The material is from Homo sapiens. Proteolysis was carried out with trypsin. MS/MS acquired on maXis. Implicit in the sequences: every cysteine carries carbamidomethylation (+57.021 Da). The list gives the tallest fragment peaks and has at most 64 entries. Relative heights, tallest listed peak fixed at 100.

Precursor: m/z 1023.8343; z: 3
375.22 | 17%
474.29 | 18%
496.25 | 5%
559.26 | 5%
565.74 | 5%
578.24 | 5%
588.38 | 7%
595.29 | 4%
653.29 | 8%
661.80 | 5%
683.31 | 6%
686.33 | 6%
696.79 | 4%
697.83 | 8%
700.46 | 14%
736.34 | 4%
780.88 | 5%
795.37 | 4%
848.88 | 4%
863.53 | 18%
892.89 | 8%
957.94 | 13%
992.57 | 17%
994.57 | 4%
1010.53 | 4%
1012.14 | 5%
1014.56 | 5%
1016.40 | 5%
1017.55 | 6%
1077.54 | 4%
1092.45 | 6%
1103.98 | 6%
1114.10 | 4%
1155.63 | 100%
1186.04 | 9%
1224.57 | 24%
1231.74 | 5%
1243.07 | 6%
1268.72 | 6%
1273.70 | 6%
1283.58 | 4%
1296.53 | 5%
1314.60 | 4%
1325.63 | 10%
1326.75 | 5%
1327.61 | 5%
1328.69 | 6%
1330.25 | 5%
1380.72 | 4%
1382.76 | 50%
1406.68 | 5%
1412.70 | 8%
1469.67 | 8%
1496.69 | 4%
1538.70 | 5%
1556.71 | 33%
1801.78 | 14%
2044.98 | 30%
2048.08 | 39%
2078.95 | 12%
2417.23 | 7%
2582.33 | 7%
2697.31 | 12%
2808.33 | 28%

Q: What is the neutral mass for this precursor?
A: From (m/z − 1.00728) × 3 we get 3068.481 Da.

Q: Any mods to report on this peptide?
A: Negative.

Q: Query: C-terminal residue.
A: The residue is lysine (K).

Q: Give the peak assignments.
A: {"y3": 375.22, "y4": 474.29, "y6": 700.46, "y7": 863.53, "y8": 992.57, "y9": 1155.63, "y10": 1268.72, "y12": 1382.76, "y22": 2417.23, "b5": 653.29, "b10": 1224.57, "b11": 1325.63, "b13": 1469.67, "b14": 1556.71, "b17": 1801.78, "b18(2+)": 957.94, "b20(2+)": 1103.98, "b25": 2808.33, "b12-H2O(2+)": 697.83, "b14-H2O": 1538.70, "b17-NH3(2+)": 892.89}

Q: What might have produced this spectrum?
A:
1. FINDYGTHYITSGSMGGIYEYILVIDK (prob. 99%)

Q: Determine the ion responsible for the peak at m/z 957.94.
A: Peak m/z 957.94 -> b18(2+): the first 18 residues (FINDYGTHYITSGSMGGI), charge 2+.

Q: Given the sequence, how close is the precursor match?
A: The calculated m/z comes out at 1023.8353, for an error of -1.0 ppm.

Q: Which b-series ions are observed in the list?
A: b5, b10, b11, b13, b14, b17, b18, b20 and b25.